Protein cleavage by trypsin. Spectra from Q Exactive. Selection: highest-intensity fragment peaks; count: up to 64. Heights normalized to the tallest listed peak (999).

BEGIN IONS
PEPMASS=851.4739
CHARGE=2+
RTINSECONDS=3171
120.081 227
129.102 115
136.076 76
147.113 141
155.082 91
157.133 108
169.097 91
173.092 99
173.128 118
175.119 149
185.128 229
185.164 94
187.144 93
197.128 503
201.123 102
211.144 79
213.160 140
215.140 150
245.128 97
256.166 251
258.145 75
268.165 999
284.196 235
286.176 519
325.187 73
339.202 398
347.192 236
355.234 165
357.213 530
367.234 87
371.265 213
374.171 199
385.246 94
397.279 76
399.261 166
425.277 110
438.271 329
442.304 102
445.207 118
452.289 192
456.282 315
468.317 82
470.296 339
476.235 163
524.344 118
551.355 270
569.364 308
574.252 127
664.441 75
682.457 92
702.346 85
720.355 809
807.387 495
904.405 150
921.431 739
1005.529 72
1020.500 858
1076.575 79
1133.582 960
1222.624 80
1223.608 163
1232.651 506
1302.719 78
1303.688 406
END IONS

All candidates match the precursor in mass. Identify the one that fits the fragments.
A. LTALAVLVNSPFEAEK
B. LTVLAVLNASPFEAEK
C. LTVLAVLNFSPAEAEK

A, that is, LTALAVLVNSPFEAEK.

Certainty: high, 99%
Matched peaks:
* 120.081 = F immonium
* 129.102 = y1-H2O
* 147.113 = y1
* 155.082 = internal-TA-H2O
* 157.133 = internal-AL-CO
* 173.092 = internal-TA
* 185.128 = internal-AL
* 185.164 = internal-VL-CO
* 187.144 = a2
* 197.128 = b2-H2O
* 213.160 = internal-VL
* 215.140 = b2
* 245.128 = internal-PF
* 256.166 = internal-ALA
* 258.145 = y2-H2O
* 268.165 = b3-H2O
* 284.196 = internal-LAV
* 286.176 = b3
* 347.192 = y3
* 355.234 = internal-ALAV
* 357.213 = internal-TALA
* 371.265 = a4
* 374.171 = internal-PFE
* 397.279 = internal-LAVL
* 399.261 = b4
* 442.304 = a5
* 445.207 = internal-PFEA
* 452.289 = b5-H2O
* 470.296 = b5
* 476.235 = y4
* 551.355 = b6-H2O
* 569.364 = b6
* 574.252 = internal-PFEAE
* 664.441 = b7-H2O
* 702.346 = y6-H2O
* 720.355 = y6
* 807.387 = y7
* 904.405 = y8-NH3
* 921.431 = y8
* 1020.500 = y9
* 1133.582 = y10
* 1232.651 = y11
* 1303.688 = y12